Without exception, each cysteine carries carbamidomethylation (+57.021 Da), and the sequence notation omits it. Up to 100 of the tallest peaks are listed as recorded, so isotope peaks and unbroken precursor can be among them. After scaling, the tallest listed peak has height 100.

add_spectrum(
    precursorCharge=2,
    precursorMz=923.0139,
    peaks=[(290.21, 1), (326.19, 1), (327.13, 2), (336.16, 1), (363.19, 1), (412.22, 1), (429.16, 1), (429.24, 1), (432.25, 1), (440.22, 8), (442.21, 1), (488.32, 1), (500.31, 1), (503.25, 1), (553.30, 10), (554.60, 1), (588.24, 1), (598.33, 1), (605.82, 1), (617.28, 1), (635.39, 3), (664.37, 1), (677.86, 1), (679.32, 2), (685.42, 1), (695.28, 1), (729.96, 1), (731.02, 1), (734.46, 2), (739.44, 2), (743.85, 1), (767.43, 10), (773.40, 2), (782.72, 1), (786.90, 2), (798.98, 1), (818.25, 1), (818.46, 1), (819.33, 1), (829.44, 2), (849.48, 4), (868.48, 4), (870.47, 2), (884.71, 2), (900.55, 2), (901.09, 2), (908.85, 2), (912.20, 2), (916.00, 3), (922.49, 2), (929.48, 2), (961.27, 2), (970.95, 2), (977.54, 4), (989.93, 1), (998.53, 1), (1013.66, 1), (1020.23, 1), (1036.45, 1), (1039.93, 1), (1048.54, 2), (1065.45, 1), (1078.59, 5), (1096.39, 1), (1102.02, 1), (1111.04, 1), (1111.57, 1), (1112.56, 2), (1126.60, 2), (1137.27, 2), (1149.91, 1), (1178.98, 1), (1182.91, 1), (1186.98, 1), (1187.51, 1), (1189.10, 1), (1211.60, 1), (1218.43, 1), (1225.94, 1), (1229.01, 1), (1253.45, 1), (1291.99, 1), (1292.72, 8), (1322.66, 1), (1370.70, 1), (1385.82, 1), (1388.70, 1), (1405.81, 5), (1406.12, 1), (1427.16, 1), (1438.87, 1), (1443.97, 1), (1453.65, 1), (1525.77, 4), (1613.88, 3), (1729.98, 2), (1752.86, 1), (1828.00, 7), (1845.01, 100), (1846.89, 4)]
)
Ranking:
#1 DPNIIK[+86.0368]TQDVFTVIR - highly likely, 90%
Modifications: hydroxyisobutyrylation on K6
Molecular formula: C83H137N21O26
Mass error: +4.8 ppm
Matched intensity: 61%
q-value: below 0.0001
Protein match: Glutamyl aminopeptidase (Enpep, P16406)
Position in protein: 832-846
Species: Mus musculus
Matched peaks:
- y(4), 488.32
- y(5), 635.39
- y(6), 734.46
- y(7), 849.48
- y(8), 977.54
- y(9), 1078.59
- y(10), 1292.72
- y(11), 1405.81
- y(14), 1729.98
- b(3), 327.13
- b(4), 440.22
- b(5), 553.30
- b(6), 767.43
- b(7), 868.48
- b(9), 1111.57
- b(10)++, 605.82
- a(4), 412.22
- a(6), 739.44
- p, 1845.01

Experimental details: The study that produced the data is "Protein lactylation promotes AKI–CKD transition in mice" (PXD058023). The sample was sourced from Mus musculus. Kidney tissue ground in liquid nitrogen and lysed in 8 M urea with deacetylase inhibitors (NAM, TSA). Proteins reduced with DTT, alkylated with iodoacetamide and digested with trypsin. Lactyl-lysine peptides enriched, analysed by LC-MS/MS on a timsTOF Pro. Conditions of this sample: material: kidney. The proteins had been digested by trypsin. Spectrometer: timsTOF Pro. Fragment peaks have been charge-reduced to 1+ wherever their charge could be determined.